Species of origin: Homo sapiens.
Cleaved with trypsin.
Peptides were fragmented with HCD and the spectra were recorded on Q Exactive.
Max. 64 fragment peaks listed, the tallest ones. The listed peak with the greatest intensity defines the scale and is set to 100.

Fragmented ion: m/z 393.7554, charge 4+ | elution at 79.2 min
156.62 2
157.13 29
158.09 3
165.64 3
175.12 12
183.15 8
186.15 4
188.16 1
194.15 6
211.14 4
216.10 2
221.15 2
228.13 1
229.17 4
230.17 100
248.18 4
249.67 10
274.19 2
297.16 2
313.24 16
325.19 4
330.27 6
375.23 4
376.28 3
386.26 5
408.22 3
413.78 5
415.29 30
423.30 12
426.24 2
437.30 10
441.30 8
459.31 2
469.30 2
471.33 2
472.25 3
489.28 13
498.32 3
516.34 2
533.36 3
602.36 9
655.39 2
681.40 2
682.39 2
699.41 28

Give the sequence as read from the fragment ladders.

The precursor, m/z 393.7554 with charge state 4+, has neutral mass 1570.992 Da.

y ladder, starting at 19.018 for water plus a proton, read from the C-terminus:
y1 175.12: +156.10 = R
y2 274.19: +99.07 = V
y3 375.23: +101.04 = T
y4 489.28: +114.05 = N
y5 602.36: +113.08 = L/I
y6 699.41: +97.05 = P
Gap from the last y ion to MH+: 872.59 = an unassigned stretch

The b ions, taken from the N-terminus, build up from a proton (1.007):
b2 415.29: +414.28 = perhaps G + K(+229.16) (order unknown)
b3 516.34: +101.05 = T

The complement of y 699.41 lies 357.26 from b 516.34: K(+229.16)

These steps get as far as [414.28]TK[TMT6plex]PLNTVR, leaving the gaps open. Each L may be isoleucine.

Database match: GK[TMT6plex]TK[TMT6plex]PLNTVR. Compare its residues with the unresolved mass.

414.28: GK[TMT6plex], 414.279 by calculation
Calculated mass 1570.992 Da; observed 1570.992 Da.

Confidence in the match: 0.99
Annotation: 158.09 (y(1)-NH3) | 175.12 (y(1)) | 230.17 (intact tag) | 249.67 (b(3)-H2O++) | 274.19 (y(2)) | 325.19 (internal PLN) | 375.23 (y(3)) | 415.29 (b(2)) | 426.24 (internal PLNT) | 437.30 (b(4)++) | 472.25 (y(4)-NH3) | 489.28 (y(4)) | 498.32 (b(3)-H2O) | 516.34 (b(3)) | 533.36 (b(6)-H2O++) | 602.36 (y(5)) | 681.40 (y(6)-H2O) | 682.39 (y(6)-NH3) | 699.41 (y(6))